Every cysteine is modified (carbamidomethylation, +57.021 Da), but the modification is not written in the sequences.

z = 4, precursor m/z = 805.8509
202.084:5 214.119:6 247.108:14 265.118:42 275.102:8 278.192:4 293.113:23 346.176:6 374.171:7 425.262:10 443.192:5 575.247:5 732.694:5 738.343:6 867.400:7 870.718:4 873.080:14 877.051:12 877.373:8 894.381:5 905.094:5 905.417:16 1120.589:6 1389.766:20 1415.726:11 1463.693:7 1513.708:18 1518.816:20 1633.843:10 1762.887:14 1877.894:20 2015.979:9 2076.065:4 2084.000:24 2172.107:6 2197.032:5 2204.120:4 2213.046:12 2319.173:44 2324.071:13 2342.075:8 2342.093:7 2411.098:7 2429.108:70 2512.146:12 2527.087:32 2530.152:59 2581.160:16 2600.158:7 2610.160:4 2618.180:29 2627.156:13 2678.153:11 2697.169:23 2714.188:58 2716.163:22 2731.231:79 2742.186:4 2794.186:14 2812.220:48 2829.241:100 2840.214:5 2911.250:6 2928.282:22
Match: EYVNSTSEES(ph)HDEDEIRPVQQQDLHR (prob. 0.55) / EYVNSTS(ph)EESHDEDEIRPVQQQDLHR (prob. 0.35)
Fragment matches, taking the likeliest candidate:
y3 425.262
y9 1120.589
y11 1389.766
y12 1518.816
y13 1633.843
y14 1762.887
y20 2527.087
y24 2928.282
b2 293.113
b22^3+ 894.381
y17-H3PO4 2084.000
y18-H3PO4 2213.046
y19-H3PO4 2342.075
y20-H3PO4 2429.108
y21-H3PO4 2530.152
y22-H2O 2697.169
y23-H3PO4 2731.231
y24-NH3 2911.250
b2-H2O 275.102
b3-H2O 374.171
b5-H2O 575.247
a2 265.118
int. NS 202.084
int. VN 214.119

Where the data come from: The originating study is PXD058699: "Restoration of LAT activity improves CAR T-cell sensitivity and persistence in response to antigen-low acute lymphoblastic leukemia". The sample derives from Homo sapiens. Protease: trypsin. The mass spectrometer was Q Exactive HF-X. Charge deconvolution was applied to those fragments whose charge was readable.